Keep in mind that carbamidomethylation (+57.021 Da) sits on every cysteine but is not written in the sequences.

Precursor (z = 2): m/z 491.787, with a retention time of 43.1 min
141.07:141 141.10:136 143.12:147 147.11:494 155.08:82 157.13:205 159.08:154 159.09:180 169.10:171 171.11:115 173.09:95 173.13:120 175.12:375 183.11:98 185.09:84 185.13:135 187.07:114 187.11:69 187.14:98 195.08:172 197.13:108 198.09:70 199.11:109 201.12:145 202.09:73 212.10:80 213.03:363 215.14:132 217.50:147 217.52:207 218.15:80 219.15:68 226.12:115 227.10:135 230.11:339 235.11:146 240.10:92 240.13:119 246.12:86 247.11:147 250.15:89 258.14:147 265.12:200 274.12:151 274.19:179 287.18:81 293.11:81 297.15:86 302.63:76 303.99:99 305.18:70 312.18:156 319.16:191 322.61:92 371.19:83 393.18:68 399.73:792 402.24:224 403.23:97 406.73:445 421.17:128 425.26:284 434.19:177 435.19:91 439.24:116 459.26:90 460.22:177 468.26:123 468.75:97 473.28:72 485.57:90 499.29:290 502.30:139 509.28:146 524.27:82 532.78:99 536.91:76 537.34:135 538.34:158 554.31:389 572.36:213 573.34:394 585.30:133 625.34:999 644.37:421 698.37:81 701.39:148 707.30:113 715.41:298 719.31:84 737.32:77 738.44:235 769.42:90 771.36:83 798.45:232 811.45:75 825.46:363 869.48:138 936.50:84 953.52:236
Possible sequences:
#1 LAPELQGVR [probable]
PTMs: none; Bond coverage: 7 of 8; Neutral mass: 981.559 Da; Residues the ladder does not order: Q6-G7
Fragment ions:
a2+	157.13
y1+	175.12
b2+	185.13
y2+	274.19
y7++	399.73
y4+	459.26
y5+	572.36
y6+	701.39
y7+	798.45
y8+	869.48
Probably mixed in: TQYEQSLAELHR, charge 3, m/z 492.25; its peaks: b2+ 230.11, y2+ 312.18, b3+ 393.18, y3+ 425.26, y4+ 554.31, y5+ 625.34, y7+ 825.46, y8+ 953.52

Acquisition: Sample: Bos taurus. Digestion: trypsin. The instrument in this experiment was Q Exactive; ions were fragmented by HCD.